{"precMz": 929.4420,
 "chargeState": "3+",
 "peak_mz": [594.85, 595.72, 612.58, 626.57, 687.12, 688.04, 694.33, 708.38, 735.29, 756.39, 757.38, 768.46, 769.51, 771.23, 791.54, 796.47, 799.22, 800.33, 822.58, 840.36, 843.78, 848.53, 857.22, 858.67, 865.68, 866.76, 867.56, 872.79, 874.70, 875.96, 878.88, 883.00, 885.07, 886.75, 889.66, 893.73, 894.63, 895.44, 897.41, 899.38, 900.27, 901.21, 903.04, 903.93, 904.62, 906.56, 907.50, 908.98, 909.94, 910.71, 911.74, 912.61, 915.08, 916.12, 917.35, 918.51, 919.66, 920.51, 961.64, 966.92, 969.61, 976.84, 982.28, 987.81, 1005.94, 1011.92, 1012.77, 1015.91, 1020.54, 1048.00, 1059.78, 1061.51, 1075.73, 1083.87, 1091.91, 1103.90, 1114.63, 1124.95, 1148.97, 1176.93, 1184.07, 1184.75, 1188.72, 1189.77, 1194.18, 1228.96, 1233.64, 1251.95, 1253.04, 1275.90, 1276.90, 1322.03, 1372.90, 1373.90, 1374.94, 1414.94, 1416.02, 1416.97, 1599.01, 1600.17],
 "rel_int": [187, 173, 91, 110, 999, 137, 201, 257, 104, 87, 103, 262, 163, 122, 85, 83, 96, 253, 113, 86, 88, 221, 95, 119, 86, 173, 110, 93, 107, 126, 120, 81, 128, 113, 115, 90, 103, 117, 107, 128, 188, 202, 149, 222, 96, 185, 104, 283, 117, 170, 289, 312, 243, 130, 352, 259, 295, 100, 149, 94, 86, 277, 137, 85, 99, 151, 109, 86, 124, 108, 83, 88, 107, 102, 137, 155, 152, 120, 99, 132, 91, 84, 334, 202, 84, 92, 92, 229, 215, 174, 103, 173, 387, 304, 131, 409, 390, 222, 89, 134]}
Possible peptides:
- IAFSSDRPLTYYPSPGQQAM(ox)SYYK [0.90]
Molecular formula: C127H184N30O39S; Calculated monoisotopic mass: 2785.3058 Da; Intensity explained: 31%; Bond coverage: 9 of 23; Precursor neutral mass: 2785.304 Da; Residues whose order the peaks leave open: I1-S4, S5-D6, R7-P8, T10-Y11, P15-Q17, Q18-K24
Fragment assignments: y7 = 906.56, y10 = 1188.72, y11 = 1275.90, y12 = 1372.90, y12(2+) = 687.12, y13(2+) = 768.46, y18(2+) = 1083.87, y20(2+) = 1184.75, b8 = 874.70, b9 = 987.81, b11 = 1251.95, b11(2+) = 626.57, b12 = 1414.94, b14 = 1599.01, b14(2+) = 800.33, y7 13C = 907.50, y10 13C = 1189.77, b11 13C = 1253.04, y11 13C = 1276.90, y12 13C = 1373.90, b12 13C = 1416.02

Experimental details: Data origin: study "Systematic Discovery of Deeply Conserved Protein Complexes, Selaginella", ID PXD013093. Sample organism: Selaginella moellendorffii. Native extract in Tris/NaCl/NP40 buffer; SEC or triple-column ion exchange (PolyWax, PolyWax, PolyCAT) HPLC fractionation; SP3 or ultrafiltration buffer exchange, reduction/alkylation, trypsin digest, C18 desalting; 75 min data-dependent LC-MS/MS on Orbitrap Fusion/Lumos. Conditions of this sample: run type: fraction series; material: green tissue; extract: native protein extract, size exclusion chromatography; fraction: SEC fraction 12. Digestion protease: trypsin. What were the spectra measured on? Orbitrap Fusion Lumos. Fragment masses are of low resolution, good to about 0.5 m/z.